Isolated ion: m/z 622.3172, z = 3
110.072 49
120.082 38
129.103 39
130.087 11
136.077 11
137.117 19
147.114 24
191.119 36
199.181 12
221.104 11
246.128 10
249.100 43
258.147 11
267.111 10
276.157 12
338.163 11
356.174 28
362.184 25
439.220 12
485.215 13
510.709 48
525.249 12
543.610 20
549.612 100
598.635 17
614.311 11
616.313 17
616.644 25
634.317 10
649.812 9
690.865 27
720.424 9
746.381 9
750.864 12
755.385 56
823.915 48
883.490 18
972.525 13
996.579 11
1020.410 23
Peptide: AFHELSREEQAKYEK (very strong)
Theoretical neutral mass: 1863.9115 Da
Mass error: +9.8 ppm
Explained intensity: 72%
Bond coverage: 9 of 14
Protein: DNA polymerase epsilon catalytic subunit A (POLE, Q07864)
Position in protein: 706-720
Precursor neutral mass: 1863.930 Da
Residues whose order the peaks leave open: S6-A11
Identified fragments:
110.072 49 imm(H)
120.082 38 imm(F)
129.103 39 y1-H2O
130.087 11 y1-NH3
136.077 11 imm(Y)
137.117 19 none
147.114 24 y1
191.119 36 a2
199.181 12 none
221.104 11 none
246.128 10 none
249.100 43 internal HE-H2O
258.147 11 y2-H2O
267.111 10 internal HE
276.157 12 y2
338.163 11 b3-H2O
356.174 28 b3
362.184 25 none
439.220 12 y3
485.215 13 b4
510.709 48 none
525.249 12 none
543.610 20 none
549.612 100 y13+++
598.635 17 y14+++
614.311 11 none
616.313 17 prec-H2O+++
616.644 25 prec-NH3+++
634.317 10 y10++
649.812 9 b11++
690.865 27 y11++
720.424 9 none
746.381 9 y12-H2O++
750.864 12 none
755.385 56 y12++
823.915 48 y13++
883.490 18 none
972.525 13 none
996.579 11 none
1020.410 23 none

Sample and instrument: The biological material was derived from Homo sapiens. Sample details: extract: whole proteome; method: triplex SILAC (light/medium/heavy), basic reversed-phase fractionation, Q Exactive; silac mix: light DMSO, medium lenalidomide 1 uM, heavy lenalidomide 10 uM; fraction: 16. enzyme=trypsin. Dissociation method: HCD.